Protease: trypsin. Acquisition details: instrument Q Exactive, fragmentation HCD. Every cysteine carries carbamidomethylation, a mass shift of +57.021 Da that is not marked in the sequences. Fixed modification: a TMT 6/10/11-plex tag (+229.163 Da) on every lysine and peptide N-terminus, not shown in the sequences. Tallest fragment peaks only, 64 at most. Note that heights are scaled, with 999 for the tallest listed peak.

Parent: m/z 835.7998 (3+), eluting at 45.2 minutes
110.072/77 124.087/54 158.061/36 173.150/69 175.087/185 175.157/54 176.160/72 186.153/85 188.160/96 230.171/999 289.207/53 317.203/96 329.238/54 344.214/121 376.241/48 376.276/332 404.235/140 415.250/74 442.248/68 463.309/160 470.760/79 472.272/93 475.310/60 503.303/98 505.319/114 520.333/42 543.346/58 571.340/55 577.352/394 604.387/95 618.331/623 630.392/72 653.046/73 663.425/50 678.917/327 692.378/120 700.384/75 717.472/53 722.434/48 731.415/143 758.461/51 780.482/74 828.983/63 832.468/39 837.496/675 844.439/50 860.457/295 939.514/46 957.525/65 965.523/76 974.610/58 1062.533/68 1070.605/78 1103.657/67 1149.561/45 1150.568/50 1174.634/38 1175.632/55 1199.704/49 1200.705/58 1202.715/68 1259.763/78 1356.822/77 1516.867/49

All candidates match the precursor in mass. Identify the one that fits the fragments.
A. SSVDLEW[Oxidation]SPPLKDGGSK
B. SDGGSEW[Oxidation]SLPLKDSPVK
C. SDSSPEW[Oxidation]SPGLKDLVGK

Which one? A, SSVDLEW[Oxidation]SPPLKDGGSK.

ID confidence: 0.90
Fragment ions:
cleaved tag	230.171
b4	618.331
y4	577.352
y1	376.276
y9++	678.917
b6	860.457
y2	463.309
b5	731.415
b2	404.235
y5	692.378
b3	503.303
b1	317.203
y8	1259.763
y9	1356.822
int PPLKD	780.482
y8++	630.392
b7	1062.533
a3	475.310
a1	289.207
b8 isotope	1150.568
a2	376.241
y10++	722.434
b8	1149.561
y3	520.333
a6	832.468